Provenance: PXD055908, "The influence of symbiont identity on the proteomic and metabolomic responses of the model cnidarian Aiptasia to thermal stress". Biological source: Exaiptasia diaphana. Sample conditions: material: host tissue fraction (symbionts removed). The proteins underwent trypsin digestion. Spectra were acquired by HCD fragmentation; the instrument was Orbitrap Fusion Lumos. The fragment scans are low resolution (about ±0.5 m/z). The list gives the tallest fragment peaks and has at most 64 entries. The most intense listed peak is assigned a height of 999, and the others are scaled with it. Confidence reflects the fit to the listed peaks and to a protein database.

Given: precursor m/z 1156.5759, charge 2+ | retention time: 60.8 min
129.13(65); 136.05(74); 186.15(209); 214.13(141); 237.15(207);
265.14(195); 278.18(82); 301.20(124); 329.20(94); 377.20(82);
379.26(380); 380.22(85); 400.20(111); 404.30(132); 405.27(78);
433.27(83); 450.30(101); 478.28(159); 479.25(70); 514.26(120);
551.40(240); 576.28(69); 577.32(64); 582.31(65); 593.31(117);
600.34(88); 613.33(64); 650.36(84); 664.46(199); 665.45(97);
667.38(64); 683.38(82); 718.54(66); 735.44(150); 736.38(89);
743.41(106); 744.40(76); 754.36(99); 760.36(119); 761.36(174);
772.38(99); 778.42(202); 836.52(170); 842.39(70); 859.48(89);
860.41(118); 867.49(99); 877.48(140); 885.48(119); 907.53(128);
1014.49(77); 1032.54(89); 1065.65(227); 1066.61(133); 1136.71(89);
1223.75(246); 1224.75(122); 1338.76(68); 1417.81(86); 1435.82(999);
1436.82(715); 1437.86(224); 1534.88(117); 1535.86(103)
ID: TYNVDGQVPDSAGTATALFTGVK (99%)
PTMs: none
Molecular formula: C101H158N26O36
Precursor error: +1.7 ppm
Bond coverage: 17 of 22
Taxon: Exaiptasia diaphana
Neutral mass: 2311.137 Da
Order not fixed by the main ion series: T1-Y2, G13-T14, T20-K23
Marked peaks: y4 (404.30) | y5 (551.40) | y6 (664.46) | y7 (735.44) | y8 (836.52) | y9 (907.53) | y11 (1065.65) | y12 (1136.71) | y13 (1223.75) | y14 (1338.76) | y15 (1435.82) | y16 (1534.88) | b2 (265.14) | b3 (379.26) | b4 (478.28) | b5 (593.31) | b6 (650.36) | b7 (778.42) | b8 (877.48) | y1-18 (129.13) | y15-18 (1417.81) | b5-17 (576.28) | b7-18 (760.36) | b7-17 (761.36) | b8-18 (859.48) | b8-17 (860.41) | a2 (237.15) | a4 (450.30) | imm. Y (136.05) | b3 13C (380.22) | b4 13C (479.25) | y6 13C (665.45) | y7 13C (736.38) | y11 13C (1066.61) | y13 13C (1224.75) | y15 13C (1436.82) | y16 13C (1535.86)